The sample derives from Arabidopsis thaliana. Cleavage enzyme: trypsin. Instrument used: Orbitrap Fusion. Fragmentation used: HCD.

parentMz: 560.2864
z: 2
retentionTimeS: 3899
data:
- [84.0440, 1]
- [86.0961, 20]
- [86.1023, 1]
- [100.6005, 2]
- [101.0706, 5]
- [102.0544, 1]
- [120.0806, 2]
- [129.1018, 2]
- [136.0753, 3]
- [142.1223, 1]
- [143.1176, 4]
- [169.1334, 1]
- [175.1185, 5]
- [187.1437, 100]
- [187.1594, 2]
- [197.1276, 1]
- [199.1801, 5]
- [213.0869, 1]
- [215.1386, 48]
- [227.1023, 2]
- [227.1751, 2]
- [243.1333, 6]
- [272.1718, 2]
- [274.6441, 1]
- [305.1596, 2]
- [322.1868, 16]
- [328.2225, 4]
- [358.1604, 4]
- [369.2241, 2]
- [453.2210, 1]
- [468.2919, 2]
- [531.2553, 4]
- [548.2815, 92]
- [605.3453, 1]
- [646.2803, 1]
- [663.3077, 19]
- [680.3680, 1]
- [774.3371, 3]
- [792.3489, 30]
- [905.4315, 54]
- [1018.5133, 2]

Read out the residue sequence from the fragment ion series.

The precursor at m/z 560.2864 with charge 2+ has a neutral mass of 1118.558 Da.

y series | from C-terminus | start H2O + H+ (19.018):
y1 175.1185: +156.1007 = R
y2 322.1868: +147.0683 = F
y4 548.2815: +226.0947 = a gap that may be E + P (this step gives no order)
y5 663.3077: +115.0262 = D
y6 792.3489: +129.0412 = E
y7 905.4315: +113.0826 = L/I
y8 1018.5133: +113.0818 = L/I
What remains between the final y ion and the whole peptide (MH+)? 101.05 = T

b ions: N-terminus first, starting mass one proton (1.007):
b2 215.1386: +214.1313 = a gap that may be L/I + T (this step gives no order)
b3 328.2225: +113.0839 = L/I

That gives TLLED[gap 226.0947]FR; these steps do not settle the rest. L is written for L/I.

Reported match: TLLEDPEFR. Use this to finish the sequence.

PE weighs 226.095, for the gap of 226.0947.
Whole peptide: calculated 1118.561 Da, measured 1118.558.

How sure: very high, 99%
Labelled peaks: y1 +R 175.1185; y2 +F 322.1868; y4 +PE 548.2815; y4(2+) 274.6441; y5 +D 663.3077; y6 +E 792.3489; y7 +L 905.4315; y7(2+) 453.2210; y8 +L 1018.5133; b2 +TL 215.1386; b3 +L 328.2225; y2-NH3 305.1596; y4-NH3 531.2553; y5-NH3 646.2803; y6-H2O 774.3371; b2-H2O 197.1276; a2 187.1437; int(LL-CO) 199.1801; int(DP) 213.0869; int(PE) 227.1023; int(LL) 227.1751; int(LE) 243.1333; int(LED) 358.1604; immonium E-H2O 84.0440; immonium L/I 86.0961; immonium E 102.0544; immonium F 120.0806